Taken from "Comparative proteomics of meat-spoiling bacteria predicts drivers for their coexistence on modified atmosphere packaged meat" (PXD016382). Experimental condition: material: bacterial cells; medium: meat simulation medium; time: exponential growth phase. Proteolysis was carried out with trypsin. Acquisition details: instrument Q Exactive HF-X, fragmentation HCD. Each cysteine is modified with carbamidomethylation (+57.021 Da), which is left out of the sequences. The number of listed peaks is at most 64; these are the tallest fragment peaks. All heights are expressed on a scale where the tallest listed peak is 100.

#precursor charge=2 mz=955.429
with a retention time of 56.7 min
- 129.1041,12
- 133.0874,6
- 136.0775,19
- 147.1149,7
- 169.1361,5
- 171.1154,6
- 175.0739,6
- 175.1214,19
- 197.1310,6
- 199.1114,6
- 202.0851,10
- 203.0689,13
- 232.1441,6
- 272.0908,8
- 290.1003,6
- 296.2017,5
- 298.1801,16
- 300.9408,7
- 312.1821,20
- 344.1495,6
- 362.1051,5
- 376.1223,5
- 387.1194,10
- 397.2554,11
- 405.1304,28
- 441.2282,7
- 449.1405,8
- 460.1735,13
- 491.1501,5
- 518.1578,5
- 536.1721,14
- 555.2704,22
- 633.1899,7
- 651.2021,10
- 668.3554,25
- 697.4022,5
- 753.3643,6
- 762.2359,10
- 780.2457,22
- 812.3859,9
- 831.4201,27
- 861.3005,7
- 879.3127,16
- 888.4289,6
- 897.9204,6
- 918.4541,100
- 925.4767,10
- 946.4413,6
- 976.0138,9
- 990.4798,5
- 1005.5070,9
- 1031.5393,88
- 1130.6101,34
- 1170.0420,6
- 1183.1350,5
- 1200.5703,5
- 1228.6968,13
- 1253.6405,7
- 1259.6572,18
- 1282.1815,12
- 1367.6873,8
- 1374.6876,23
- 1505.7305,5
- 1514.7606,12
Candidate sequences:
1. DSSDMDEVISYLNEHR	0.99
Molecular formula: C78H120N22O32S
Theoretical neutral mass: 1908.8160 Da
Intensity explained: 72%
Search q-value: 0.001
Source protein: LTA synthase family protein (RAK27_01145, A0AAW9K4K4)
Protein's organism: Carnobacterium maltaromaticum
Precursor neutral mass: 1908.843 Da
Cleavage: one end was not made by the enzyme
Residues whose order the peaks leave open: none
Matched peaks: 136.08 immonium Y, 175.07 a2+, 175.12 y1+, 203.07 b2+, 272.09 b3-H2O+, 290.10 b3+, 312.18 y2+, 344.15 int. DEV, 362.11 int. DMD, 376.12 int. MDE, 387.12 b4-H2O+, 405.13 b4+, 441.23 y3+, 449.14 int. SDMD, 491.15 int. DMDE, 518.16 b5-H2O+, 536.17 b5+, 555.27 y4+, 633.19 b6-H2O+, 651.20 b6+, 668.36 y5+, 753.36 y12++, 762.24 b7-H2O+, 780.25 b7+, 831.42 y6+, 861.30 b8-H2O+, 879.31 b8+, 897.92 y15++, 918.45 y7+, 1031.54 y8+, 1130.61 y9+, 1259.66 y10+, 1374.69 y11+, 1505.73 y12+